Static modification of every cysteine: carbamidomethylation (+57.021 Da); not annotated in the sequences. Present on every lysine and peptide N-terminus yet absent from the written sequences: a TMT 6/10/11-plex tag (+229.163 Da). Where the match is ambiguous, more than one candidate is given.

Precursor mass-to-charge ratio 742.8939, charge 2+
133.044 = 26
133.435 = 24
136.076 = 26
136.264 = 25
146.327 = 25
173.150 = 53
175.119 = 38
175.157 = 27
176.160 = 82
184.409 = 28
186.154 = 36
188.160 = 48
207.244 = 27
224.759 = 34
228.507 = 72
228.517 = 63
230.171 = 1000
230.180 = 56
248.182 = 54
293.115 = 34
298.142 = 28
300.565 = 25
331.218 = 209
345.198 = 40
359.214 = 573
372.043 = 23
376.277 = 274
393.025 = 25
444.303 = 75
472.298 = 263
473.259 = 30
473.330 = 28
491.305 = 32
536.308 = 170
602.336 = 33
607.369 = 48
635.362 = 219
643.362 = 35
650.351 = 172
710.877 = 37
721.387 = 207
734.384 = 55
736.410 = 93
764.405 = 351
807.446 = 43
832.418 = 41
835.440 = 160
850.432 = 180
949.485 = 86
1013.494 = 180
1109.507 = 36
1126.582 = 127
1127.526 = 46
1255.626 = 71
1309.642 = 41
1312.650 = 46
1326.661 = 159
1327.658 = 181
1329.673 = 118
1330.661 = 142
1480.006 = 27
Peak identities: {"376.277": "y1", "536.308": "y2", "650.351": "y3", "721.387": "y4", "850.432": "y5", "1013.494": "y6", "1126.582": "y7", "359.214": "b1", "472.298": "b2", "635.362": "b3", "764.405": "b4", "835.440": "b5", "949.485": "b6", "1109.507": "b7", "832.418": "y5-H2O", "331.218": "a1", "444.303": "a2", "607.369": "a3", "736.410": "a4", "807.446": "a5", "734.384": "prec-NH3 2+", "293.115": "internal-YE", "133.044": "Imm-C(cam)", "136.076": "Imm-Y", "230.171": "whole tag"}
Peptide call: EIYEANCK (prob. 99%)
Chemical formula: C59[13C]8H107N13[15N]2O20S | Calculated mass: 1483.7747 Da | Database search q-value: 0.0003 | Taxon: Saccharomyces cerevisiae | Observed mass: 1483.773 Da | Order taken from the database: none

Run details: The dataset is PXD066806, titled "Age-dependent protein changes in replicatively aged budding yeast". Sample from Saccharomyces cerevisiae. Sample conditions: strain: BY4743 (diploid); material: isolated nuclei. Peptides were generated by digestion with trypsin. The instrument used was Q Exactive.